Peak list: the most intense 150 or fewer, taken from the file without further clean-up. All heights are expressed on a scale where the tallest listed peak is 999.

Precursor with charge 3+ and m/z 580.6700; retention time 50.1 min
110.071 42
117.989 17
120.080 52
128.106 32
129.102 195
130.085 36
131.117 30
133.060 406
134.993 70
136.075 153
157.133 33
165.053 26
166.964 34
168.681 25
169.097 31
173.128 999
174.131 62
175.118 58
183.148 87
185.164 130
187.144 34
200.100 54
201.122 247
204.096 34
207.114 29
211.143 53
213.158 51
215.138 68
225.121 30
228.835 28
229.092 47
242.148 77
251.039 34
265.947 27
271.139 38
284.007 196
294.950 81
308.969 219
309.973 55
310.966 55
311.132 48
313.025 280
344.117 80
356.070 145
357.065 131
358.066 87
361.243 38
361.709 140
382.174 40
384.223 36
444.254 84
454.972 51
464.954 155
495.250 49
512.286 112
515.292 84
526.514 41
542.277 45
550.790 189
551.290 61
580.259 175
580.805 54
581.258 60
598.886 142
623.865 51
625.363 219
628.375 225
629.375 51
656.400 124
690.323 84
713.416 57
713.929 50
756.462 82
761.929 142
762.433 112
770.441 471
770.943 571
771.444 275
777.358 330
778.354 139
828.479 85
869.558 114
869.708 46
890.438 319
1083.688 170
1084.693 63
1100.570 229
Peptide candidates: {"TVNNDITLLKLATPAR": 0.99}
Elemental formula: C76H134N22O24; Calculated monoisotopic mass: 1738.9941 Da; Error: -3.4 ppm; Cleavages seen: 11 of 15; Precursor neutral mass: 1738.988 Da
Fragment assignments: 173.128 is a2; 174.131 is a2+i; 175.118 is y1; 201.122 is b2; 344.117 is int NND; 444.254 is y4; 515.292 is y5; 598.886 is y11^2; 628.375 is y6; 629.375 is y6+i; 656.400 is y12^2; 713.416 is y13^2; 756.462 is y7; 761.929 is y14-NH3^2; 762.433 is y14-NH3^2+i; 770.441 is y14^2; 770.943 is y14^2+i; 771.444 is y14^2+2i; 869.558 is y8; 1083.688 is y10; 1084.693 is y10+i

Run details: Material from Homo sapiens was analysed. Fragment ions were generated by HCD.